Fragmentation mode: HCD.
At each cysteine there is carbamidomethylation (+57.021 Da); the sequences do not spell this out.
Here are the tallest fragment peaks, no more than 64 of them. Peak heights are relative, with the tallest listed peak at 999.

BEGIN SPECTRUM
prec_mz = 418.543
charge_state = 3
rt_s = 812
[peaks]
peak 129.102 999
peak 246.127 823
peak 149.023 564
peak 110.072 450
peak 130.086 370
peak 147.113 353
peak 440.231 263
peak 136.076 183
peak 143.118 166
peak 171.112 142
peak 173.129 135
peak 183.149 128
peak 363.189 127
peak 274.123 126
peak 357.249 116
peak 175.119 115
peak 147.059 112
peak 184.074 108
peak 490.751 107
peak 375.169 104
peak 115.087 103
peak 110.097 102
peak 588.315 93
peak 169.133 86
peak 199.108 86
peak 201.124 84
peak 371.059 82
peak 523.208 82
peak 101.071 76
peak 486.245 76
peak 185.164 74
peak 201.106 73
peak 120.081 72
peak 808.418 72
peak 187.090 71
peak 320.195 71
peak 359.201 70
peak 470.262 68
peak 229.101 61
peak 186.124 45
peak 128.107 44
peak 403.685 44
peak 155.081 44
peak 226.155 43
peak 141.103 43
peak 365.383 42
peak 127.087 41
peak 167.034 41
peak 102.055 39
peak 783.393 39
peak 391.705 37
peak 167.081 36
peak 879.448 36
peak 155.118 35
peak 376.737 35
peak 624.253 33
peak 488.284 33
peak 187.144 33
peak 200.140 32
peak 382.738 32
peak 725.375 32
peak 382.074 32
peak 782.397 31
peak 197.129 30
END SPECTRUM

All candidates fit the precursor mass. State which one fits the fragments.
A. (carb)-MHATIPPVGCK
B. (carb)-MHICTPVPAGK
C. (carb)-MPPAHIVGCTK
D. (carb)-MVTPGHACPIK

Which one? D, (carb)-MVTPGHACPIK. Series b and y, matched ions: 1 for A, 1 for B, 1 for C and 12 for D.

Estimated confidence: confident
Ion assignments: [(147.113, "y1+ +K"), (357.249, "y3+ +PI"), (588.315, "y5+ +AC"), (725.375, "y6+ +H"), (363.189, "y6++"), (782.397, "y7+ +G"), (391.705, "y7++"), (879.448, "y8+ +P"), (440.231, "y8++"), (490.751, "y9++ +T"), (274.123, "b2+ +(carb)-MV"), (375.169, "b3+ +T"), (129.102, "y1-H2O+"), (130.086, "y1-NH3+"), (147.059, "a1+"), (246.127, "a2+"), (127.087, "PG-CO internal"), (155.081, "PG internal"), (171.112, "TP-CO internal"), (173.129, "VT-CO internal"), (199.108, "TP internal"), (201.124, "VT internal"), (523.208, "PGHAC internal"), (110.072, "Imm-H")]